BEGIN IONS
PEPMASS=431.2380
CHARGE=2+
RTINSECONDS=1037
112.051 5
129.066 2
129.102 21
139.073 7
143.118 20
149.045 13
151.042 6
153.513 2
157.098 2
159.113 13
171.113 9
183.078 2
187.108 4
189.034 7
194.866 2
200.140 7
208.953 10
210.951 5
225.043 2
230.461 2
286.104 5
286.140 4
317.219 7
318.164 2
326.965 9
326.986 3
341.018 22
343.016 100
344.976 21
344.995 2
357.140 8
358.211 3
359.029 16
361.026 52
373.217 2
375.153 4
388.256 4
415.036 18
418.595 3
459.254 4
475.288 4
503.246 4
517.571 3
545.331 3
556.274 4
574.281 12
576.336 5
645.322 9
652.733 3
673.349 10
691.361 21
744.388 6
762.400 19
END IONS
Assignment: VADTSAKAV
ID confidence: 0.90
Other candidates: VADTSIQK [0.10]
Modified residues: none
Calculated monoisotopic mass: 860.4603 Da
Protein match: HAUS augmin-like complex subunit 7 (HAUS7, Q99871)
Residues: 318-326
Protein's organism: Homo sapiens
Observed mass: 860.461 Da
Residues the ladder does not order: none
Peaks accounted for (first sequence):
y7	691.361
a2	143.118
y8	762.400
b7	673.349
b2	171.113
y3	317.219
b8	744.388
y6	576.336
int(ADTS)	375.153
y5	475.288
y4	388.256
b3	286.140
int(SAKA)	358.211

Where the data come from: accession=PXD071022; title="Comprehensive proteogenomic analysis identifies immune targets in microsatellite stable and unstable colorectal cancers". Organism(s): Homo sapiens. The sample: material: primary tumor tissue (colon); clinical group: gastrointestinal stromal tumor; extract: HLA class I peptides (W6/32 immunoprecipitation). Sample preparation did not include digestion with a protease. The instrument was Orbitrap Ascend.